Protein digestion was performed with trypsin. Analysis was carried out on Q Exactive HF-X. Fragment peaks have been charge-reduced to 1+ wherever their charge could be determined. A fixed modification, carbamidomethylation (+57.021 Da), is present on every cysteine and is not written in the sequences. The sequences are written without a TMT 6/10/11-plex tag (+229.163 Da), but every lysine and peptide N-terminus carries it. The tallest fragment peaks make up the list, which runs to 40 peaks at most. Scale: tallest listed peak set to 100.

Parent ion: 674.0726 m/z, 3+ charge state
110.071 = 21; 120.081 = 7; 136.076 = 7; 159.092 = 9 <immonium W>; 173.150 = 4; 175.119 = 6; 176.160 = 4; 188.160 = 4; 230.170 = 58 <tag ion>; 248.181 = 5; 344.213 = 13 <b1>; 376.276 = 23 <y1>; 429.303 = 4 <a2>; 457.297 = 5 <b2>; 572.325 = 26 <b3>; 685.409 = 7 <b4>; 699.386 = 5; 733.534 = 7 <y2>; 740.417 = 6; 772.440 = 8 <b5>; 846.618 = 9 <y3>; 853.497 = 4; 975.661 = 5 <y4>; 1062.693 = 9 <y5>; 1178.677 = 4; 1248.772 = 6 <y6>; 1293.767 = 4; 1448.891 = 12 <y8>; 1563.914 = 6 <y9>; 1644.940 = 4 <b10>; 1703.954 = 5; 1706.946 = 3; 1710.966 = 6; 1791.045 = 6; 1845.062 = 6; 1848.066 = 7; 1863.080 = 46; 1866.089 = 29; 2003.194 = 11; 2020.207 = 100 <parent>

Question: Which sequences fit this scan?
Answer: NLDLSWSELKK (prob. 99%)

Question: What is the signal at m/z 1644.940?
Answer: m/z 1644.940 is b10: the first 10 residues (NLDLSWSELK), charge 1+.

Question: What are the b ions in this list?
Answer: b1, b2, b3, b4, b5 and b10.

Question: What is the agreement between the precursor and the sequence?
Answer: The calculated value is m/z 674.0730, and the resulting error is -0.7 ppm.

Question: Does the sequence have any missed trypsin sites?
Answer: The number of missed sites is 1: after K10.